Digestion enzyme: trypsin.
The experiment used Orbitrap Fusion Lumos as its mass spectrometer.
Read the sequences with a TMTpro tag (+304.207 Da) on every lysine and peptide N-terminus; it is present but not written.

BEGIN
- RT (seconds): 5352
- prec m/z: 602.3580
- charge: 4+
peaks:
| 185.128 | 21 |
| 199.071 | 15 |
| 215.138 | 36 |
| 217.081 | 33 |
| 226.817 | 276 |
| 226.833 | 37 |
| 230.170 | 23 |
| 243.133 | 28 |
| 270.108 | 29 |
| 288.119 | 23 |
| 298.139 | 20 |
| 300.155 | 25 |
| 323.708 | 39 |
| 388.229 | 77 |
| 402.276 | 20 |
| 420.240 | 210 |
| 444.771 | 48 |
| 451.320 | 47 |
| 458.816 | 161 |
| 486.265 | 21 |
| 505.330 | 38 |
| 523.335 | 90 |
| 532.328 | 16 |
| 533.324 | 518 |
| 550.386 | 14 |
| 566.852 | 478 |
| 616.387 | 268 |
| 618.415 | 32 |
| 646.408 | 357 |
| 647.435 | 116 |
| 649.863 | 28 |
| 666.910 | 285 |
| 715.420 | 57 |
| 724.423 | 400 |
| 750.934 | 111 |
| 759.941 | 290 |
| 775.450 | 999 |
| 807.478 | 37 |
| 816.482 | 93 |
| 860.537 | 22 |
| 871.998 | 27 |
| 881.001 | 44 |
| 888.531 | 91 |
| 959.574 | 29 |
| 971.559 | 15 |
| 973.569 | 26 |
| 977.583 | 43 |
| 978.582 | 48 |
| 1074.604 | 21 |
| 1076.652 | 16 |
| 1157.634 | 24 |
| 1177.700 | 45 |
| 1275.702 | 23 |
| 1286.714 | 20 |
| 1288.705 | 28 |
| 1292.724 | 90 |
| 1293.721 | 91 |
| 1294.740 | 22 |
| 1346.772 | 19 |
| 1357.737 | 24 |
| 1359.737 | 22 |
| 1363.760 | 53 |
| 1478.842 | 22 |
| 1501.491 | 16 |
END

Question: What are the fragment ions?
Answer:
m/z 451.320: y1
m/z 550.386: y2
m/z 647.435: y3
m/z 402.276: y4++
m/z 458.816: y5++
m/z 523.335: y6++
m/z 566.852: y7++
m/z 616.387: y8++
m/z 666.910: y9++
m/z 724.423: y10++
m/z 759.941: y11++
m/z 816.482: y12++
m/z 881.001: y13++
m/z 420.240: b1
m/z 533.324: b2
m/z 646.408: b3
m/z 775.450: b4
m/z 888.531: b5
m/z 959.574: b6
m/z 1074.604: b7
m/z 715.420: y10-H2O++
m/z 750.934: y11-H2O++
m/z 807.478: y12-H2O++
m/z 871.998: y13-H2O++
m/z 1157.634: b8-H2O
m/z 505.330: a2
m/z 618.415: a3
m/z 860.537: a5
m/z 185.128: LA internal
m/z 199.071: DT-H2O internal
m/z 215.138: LE-CO internal
m/z 217.081: DT internal
m/z 243.133: LE internal
m/z 270.108: ADT-H2O internal
m/z 288.119: ADT internal
m/z 300.155: LAD internal
m/z 486.265: SELR internal

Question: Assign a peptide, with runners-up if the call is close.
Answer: DILELADTVSELRPVK
P(correct): 0.99

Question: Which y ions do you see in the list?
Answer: y1, y2, y3, y4, y5, y6, y7, y8, y9, y10, y11, y12 and y13.